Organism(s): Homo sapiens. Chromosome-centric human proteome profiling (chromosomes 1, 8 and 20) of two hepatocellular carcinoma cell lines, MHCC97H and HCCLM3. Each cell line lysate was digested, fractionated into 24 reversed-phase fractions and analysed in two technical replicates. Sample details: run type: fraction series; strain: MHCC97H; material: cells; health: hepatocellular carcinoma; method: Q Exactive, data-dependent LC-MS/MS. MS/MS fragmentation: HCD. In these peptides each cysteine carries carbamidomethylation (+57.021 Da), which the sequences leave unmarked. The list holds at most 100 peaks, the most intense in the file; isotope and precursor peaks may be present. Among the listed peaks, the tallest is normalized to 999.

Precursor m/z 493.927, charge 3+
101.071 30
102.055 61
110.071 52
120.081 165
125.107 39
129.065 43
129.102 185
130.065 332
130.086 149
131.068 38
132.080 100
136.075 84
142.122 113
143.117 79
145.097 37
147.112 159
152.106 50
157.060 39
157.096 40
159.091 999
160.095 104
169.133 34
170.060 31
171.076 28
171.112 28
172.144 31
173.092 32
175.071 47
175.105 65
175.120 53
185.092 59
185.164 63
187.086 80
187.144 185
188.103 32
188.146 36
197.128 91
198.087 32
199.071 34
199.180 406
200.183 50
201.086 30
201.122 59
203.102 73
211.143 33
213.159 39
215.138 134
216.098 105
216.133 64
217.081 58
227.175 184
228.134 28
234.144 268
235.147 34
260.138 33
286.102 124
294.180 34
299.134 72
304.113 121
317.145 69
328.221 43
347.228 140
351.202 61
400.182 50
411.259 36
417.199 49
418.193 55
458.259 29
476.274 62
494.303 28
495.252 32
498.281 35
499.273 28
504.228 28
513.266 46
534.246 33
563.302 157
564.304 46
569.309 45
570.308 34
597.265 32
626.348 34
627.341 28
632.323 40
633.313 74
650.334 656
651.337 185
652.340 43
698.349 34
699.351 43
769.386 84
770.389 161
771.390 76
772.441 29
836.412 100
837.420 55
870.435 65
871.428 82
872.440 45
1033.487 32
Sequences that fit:
1) ILTTNTWSSELSK [very strong]
Modified residues: none | Chemical formula: C65H106N16O23 | Bonds covered: 9 of 12 | From protein: UDP-glucose 6-dehydrogenase (UGDH, O60701) | Position in protein: 208-220 | Species: Homo sapiens | Observed mass: 1478.759 Da | Order not shown by the fragments: T4-T6
Assigned peaks:
102.055 → Imm-E
129.102 → y(1)-H2O
130.086 → y(1)-NH3
147.112 → y(1)
157.060 → int(SS-H2O)
159.091 → Imm-W
160.095 → Imm-W 13C
175.071 → int(SS)
175.105 → int(TT-CO)
185.092 → int(TT-H2O)
187.144 → int(LT-CO)
188.103 → int(TN-CO)
188.146 → int(LT-CO) 13C
197.128 → int(LT-H2O)
198.087 → int(TN-H2O)
199.071 → int(SE-H2O)
199.180 → a(2)
200.183 → a(2) 13C
201.122 → int(LS)
203.102 → int(TT)
215.138 → int(LT)
216.098 → int(TN)
216.133 → y(2)-H2O
217.081 → int(SE)
227.175 → b(2)
234.144 → y(2)
235.147 → y(2) 13C
286.102 → int(SSE-H2O)
299.134 → int(TTN-H2O)
304.113 → int(SSE)
317.145 → int(TTN)
328.221 → b(3)
347.228 → y(3)
411.259 → b(4)-H2O
417.199 → int(SSEL)
418.193 → int(TTNT)
458.259 → y(4)-H2O
476.274 → y(4)
563.302 → y(5)
564.304 → y(5) 13C
626.348 → b(6)-H2O
632.323 → y(6)-H2O
633.313 → y(6)-NH3
650.334 → y(6)
651.337 → y(6) 13C
652.340 → y(6) 13C2
836.412 → y(7)
837.420 → y(7) 13C
1033.487 → y(9)-H2O